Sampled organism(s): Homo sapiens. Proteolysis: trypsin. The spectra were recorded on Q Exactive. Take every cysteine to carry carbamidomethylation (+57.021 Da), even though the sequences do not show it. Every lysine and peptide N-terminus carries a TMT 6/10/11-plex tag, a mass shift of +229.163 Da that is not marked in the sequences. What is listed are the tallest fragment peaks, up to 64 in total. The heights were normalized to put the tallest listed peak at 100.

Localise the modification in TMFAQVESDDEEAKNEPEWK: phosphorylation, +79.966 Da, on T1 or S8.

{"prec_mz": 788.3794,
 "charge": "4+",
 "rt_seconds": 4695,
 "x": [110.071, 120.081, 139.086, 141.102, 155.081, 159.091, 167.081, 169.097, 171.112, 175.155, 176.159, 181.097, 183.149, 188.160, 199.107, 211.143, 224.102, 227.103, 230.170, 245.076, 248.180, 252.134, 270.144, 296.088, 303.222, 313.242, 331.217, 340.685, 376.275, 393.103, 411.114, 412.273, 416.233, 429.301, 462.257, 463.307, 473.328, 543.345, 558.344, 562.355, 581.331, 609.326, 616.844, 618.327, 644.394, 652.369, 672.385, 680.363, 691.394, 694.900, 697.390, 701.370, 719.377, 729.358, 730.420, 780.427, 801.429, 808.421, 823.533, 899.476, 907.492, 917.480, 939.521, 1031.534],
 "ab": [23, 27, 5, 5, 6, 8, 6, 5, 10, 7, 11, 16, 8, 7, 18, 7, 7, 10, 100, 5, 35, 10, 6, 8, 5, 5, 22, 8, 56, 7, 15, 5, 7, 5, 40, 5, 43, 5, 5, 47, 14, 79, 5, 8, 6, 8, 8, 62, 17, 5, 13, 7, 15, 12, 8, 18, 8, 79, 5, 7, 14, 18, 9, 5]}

S8 fits b(3) at 609.326, b(4) at 680.363 and b(5) at 808.421; the alternative, T1, fails to. Answer: S8 (TMFAQVES(+79.97)DDEEAKNEPEWK).

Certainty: 0.99
Annotated peaks:
imm. F: 120.081
imm. W: 159.091
int. EP-CO: 199.107
int. EP: 227.103
intact tag: 230.170
int. DE: 245.076
a(1): 303.222
b(1): 331.217
y(1): 376.275
int. AK: 429.301
b(2): 462.257
int. AKN: 543.345
int. EAK: 558.344
y(2): 562.355
a(3): 581.331
b(3): 609.326
a(4): 652.369
int. EAKN: 672.385
b(4): 680.363
y(3): 691.394
y(7) 2+: 694.900
y(8) 2+: 730.420
a(5): 780.427
b(5): 808.421
y(5)-H2O: 899.476
b(6): 907.492
y(6): 1031.534